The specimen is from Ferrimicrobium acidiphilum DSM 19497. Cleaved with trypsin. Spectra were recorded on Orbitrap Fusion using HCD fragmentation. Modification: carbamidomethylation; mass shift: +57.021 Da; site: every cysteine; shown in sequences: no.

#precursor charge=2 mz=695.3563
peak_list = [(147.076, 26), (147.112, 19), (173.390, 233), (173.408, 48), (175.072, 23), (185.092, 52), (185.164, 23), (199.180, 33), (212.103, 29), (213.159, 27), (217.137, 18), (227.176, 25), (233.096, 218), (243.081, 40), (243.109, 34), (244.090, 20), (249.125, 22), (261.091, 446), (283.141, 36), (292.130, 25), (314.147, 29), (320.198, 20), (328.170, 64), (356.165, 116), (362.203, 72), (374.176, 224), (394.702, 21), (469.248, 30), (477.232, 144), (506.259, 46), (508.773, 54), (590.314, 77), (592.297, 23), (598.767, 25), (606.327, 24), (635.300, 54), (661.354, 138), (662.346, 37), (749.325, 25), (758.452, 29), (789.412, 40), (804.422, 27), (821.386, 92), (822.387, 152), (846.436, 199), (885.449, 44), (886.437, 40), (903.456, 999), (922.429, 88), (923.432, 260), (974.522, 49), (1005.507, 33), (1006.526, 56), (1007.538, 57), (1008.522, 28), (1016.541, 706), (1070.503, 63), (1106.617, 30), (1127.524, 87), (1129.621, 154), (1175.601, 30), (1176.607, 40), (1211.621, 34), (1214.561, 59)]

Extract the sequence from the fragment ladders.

In neutral form, the 2+ precursor at m/z 695.3563 has a mass of 1388.698 Da.

y series | from C-terminus | start H2O + H+ (19.018):
y1 147.112: +128.094 = K
y3 362.203: +215.091 = maybe N + T, or Q + S; order not shown
y4 477.232: +115.029 = D
y5 590.314: +113.082 = L/I
y6 661.354: +71.040 = A
y7 789.412: +128.058 = Q
y8 846.436: +57.024 = G
y9 903.456: +57.020 = G
y10 1016.541: +113.085 = L/I
y11 1129.621: +113.080 = L/I
The gap from the last y ion to the whole peptide (MH+) is 260.08, which corresponds to maybe E + M; order not shown

With a proton (1.007) as the starting point, the b ladder from the N-terminus reads:
b2 261.091: +260.084 = maybe E + M; order not shown
b3 374.176: +113.085 = L/I

These steps get as far as <260.084>LLGGQALD<215.091>K, leaving the gaps open. L stands for leucine or isoleucine, which have the same mass.

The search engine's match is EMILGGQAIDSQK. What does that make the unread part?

260.084: EM, 260.083 by calculation
215.091: SQ, 215.091 by calculation
Its calculated mass is 1388.697 Da, and the precursor gives 1388.698.

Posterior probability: 0.99
Ions assigned:
y1: 147.112
int. IL-CO: 199.180
int. IL: 227.176
a2: 233.096
b2-H2O: 243.081
int. GGQ: 243.109
b2: 261.091
int. GGQA: 314.147
b3-H2O: 356.165
y3: 362.203
b3: 374.176
b4-H2O: 469.248
y4: 477.232
y10²⁺: 508.773
y5: 590.314
y6: 661.354
y7: 789.412
y8: 846.436
y9-H2O: 885.449
y9-NH3: 886.437
y9: 903.456
y10: 1016.541
y11: 1129.621
Likely also present: SSSGFTWEETTR, 2+, precursor 694.31. Ions: b2 175.072, y4 506.259, y5 635.300, y6 821.386, y7 922.429